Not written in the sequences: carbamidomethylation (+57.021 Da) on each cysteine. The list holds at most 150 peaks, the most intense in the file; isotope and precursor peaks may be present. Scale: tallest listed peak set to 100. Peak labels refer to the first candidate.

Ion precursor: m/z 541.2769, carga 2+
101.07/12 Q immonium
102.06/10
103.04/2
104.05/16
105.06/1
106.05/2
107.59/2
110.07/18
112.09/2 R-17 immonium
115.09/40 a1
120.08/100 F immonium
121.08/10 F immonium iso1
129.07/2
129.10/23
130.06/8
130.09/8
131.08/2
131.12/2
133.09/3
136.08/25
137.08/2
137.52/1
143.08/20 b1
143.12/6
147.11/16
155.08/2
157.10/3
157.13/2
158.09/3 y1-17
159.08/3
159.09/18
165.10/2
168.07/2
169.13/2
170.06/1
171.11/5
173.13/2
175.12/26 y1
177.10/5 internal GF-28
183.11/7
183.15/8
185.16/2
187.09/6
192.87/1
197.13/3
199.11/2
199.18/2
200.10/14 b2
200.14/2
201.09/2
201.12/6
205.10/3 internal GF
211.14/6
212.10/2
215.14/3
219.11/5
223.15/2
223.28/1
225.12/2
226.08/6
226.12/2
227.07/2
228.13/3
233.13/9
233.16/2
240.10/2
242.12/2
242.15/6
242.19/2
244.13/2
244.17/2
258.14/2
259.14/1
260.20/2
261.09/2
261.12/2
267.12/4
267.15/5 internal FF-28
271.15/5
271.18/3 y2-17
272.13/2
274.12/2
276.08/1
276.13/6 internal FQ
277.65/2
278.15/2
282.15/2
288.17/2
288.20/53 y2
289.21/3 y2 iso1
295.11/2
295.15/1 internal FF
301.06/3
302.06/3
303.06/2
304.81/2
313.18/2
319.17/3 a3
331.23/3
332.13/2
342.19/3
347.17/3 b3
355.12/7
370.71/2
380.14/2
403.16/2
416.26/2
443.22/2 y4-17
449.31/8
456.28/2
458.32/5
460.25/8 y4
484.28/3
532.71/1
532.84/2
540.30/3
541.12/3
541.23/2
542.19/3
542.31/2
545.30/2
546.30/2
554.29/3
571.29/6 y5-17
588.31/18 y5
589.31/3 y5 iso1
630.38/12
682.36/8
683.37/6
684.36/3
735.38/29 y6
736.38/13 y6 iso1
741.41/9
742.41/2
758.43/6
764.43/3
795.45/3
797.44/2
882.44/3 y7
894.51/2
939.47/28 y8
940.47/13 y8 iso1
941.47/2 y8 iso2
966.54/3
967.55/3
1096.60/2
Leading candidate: (carb)-VGFFQGDIR - 99%
Molecular formula: C49H72N14O14
Monoisotopic mass: 1080.5352 Da
Matched intensity: 49%
Bond coverage: 7 of 8
Neutral mass: 1080.539 Da
Residues the ladder does not order: G6-D7

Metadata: Organism of origin: Homo sapiens. The sample: material: liver tissue; method: LC-MS/MS, Q Exactive HF. Digested with trypsin. The experiment used HCD for fragmentation.